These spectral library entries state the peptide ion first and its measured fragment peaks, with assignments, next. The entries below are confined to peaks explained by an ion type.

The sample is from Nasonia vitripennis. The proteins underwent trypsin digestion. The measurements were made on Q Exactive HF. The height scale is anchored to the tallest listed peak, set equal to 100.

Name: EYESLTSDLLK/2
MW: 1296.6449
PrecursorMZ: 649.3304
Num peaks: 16
102.055 36 a1
129.102 69 y1-18
130.086 25 y1-17
136.076 100 Imm-Y
147.112 55 y1
260.197 24 y2
265.118 65 a2
275.102 31 b2-18
293.112 16 b2
373.282 14 y3
404.144 10 b3-18
575.339 22 y5
676.386 56 y6
789.474 19 y7
876.501 52 y8
1005.549 26 y9
Est. probability: 0.99

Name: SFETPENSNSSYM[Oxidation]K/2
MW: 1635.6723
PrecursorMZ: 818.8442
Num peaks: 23
120.081 8 Imm-F
129.102 27 y1-18
147.112 11 y1
207.112 100 a2
235.107 68 b2
294.145 4 y2
364.149 32 b3
378.162 4 int FET
465.196 19 b4
544.237 4 y4
554.745 4 y10-64^2
586.747 35 y10^2
637.269 12 y11^2
768.354 5 y7-64
832.342 10 y7
946.387 17 y8
1075.431 9 y9
1108.486 43 y10-64
1154.489 4 y10-18
1155.452 9 y10-17
1172.488 96 y10
1273.536 15 y11
1402.581 4 y12
Est. probability: 0.99

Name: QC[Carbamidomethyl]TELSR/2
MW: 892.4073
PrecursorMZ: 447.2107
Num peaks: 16
74.061 13 Imm-T
84.045 17 Imm-E-18
86.097 30 Imm-L/I
101.071 17 a1
102.055 5 Imm-E
175.118 15 y1
262.151 31 y2
271.086 5 b2-18
272.069 14 b2-17
289.095 6 b2
373.116 5 b3-17
375.234 33 y3
438.205 100 p-18^2
486.265 5 y4-18
504.278 21 y4
605.325 42 y5
Est. probability: 0.99

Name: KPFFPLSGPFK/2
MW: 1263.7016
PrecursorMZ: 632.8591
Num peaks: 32
101.108 11 a1
120.081 11 Imm-F
129.102 61 y1-18
130.086 12 y1-17
147.113 23 y1
208.144 5 b2-18
209.128 10 b2-17
217.133 28 int PF-28
226.154 26 b2
245.128 45 int PF
294.181 2 y2
355.213 24 b3-18
373.222 19 b3
391.232 11 y3
392.195 20 int PFF
448.255 17 y4
502.276 5 b4-18
520.292 23 b4
535.287 22 y5
568.808 22 y10^2
599.321 2 int PLSGPF
623.852 24 p-18^2
624.349 31 p-17^2
648.372 5 y6
727.414 7 y7-18
745.424 100 y7
817.459 2 b7
874.484 14 b8
892.493 61 y8
1039.560 47 y9
1118.611 11 b10
1136.612 74 y10
Est. probability: 0.99

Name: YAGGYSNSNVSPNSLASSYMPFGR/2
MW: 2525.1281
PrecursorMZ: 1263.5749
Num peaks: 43
175.119 5 y1
202.081 3 int SN
232.139 8 y2
321.153 3 a4
349.149 6 b4
379.206 3 y3
459.235 3 y4-17
476.260 80 y4
484.217 11 a5
512.209 3 b5
607.301 22 y5
696.261 3 b7-17
713.285 4 b7
770.363 10 y6
782.308 3 b8-18
783.290 3 b8-17
800.316 4 b8
857.395 15 y7
896.354 3 b9-18
897.343 6 b9-17
914.362 5 b9
944.427 33 y8
995.418 5 b10-18
996.404 12 b10-17
1013.429 17 b10
1015.462 33 y9
1082.451 5 b11-18
1083.437 9 b11-17
1100.460 8 b11
1128.549 10 y10
1215.576 11 y11
1329.623 5 y12
1408.665 3 y13-18
1409.659 5 y13-17
1426.673 91 y13
1495.688 6 y14-18
1496.684 6 y14-17
1513.707 100 y14
1612.771 17 y15
1726.818 14 y16
1813.861 13 y17
1927.897 9 y18
2014.926 11 y19
Est. probability: 0.99